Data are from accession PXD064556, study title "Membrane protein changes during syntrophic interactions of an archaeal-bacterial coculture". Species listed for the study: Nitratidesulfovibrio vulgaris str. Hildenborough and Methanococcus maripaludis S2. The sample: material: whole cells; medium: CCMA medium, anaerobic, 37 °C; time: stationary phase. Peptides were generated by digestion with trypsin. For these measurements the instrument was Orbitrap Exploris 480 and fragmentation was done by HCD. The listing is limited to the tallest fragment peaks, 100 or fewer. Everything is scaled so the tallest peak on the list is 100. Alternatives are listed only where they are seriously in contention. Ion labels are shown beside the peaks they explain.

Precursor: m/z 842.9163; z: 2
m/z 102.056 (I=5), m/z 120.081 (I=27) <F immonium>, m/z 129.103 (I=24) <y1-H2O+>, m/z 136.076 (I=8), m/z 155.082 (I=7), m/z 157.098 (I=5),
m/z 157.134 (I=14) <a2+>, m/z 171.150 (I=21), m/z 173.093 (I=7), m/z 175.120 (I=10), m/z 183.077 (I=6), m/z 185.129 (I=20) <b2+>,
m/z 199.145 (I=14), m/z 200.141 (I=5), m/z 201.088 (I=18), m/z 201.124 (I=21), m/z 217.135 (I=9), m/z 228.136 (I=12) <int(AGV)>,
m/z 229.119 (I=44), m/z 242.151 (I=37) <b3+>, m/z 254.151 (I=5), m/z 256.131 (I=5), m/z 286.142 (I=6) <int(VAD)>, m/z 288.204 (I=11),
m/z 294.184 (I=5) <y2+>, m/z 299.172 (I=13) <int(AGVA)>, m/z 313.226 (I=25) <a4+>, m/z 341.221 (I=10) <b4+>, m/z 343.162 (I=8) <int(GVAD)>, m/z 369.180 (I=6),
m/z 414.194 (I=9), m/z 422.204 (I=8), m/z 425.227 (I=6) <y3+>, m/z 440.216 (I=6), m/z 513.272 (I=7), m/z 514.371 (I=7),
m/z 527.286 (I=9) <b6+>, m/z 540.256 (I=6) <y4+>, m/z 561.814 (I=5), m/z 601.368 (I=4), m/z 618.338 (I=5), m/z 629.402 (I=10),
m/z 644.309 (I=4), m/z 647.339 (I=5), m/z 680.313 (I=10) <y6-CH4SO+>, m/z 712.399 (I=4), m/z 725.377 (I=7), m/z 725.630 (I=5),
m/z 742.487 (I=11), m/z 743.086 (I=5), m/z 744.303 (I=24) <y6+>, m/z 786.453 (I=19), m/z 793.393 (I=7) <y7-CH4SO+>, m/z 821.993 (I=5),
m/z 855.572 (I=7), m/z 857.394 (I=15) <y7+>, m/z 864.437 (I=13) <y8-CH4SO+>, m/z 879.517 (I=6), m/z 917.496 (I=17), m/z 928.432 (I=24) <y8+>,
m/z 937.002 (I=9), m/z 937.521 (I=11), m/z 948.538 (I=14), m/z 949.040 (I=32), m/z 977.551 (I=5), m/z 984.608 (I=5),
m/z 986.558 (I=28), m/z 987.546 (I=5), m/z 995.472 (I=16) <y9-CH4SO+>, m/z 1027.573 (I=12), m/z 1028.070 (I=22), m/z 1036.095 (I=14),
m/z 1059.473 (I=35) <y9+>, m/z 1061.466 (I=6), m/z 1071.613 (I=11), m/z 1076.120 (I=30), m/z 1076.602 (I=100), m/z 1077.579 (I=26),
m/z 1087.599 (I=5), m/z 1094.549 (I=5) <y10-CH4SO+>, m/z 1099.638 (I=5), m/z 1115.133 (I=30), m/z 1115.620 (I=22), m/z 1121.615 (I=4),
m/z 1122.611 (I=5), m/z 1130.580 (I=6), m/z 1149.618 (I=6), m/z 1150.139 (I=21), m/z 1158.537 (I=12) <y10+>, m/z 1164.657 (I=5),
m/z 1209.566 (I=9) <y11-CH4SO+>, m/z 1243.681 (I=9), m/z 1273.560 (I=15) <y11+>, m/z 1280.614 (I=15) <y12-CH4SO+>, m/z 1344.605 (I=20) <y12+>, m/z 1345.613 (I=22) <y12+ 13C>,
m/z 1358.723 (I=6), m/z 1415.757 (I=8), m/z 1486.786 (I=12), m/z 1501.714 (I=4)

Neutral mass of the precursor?
1683.818 Da, the result of (m/z minus 1.00728) times 2.

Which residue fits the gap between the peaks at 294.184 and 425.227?
A difference of 131.043 is observed; it matches methionine (M), residue mass 131.040.

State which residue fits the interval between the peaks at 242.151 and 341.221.
Subtraction gives 99.070, which matches the residue mass of valine (V) (99.068).

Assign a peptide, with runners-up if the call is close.
IAGVADVMALGM[Oxidation]DMFK - fairly high, 95%
Looks chimeric with: VEFPGTPMRPLLTGIMGQALELR (3+, m/z 842.80): y1+ 175.12 | b2+ 229.12 | y2+ 288.20 | y5+ 601.37 | y7+ 786.45 | y8+ 917.50 | y10+ 1087.60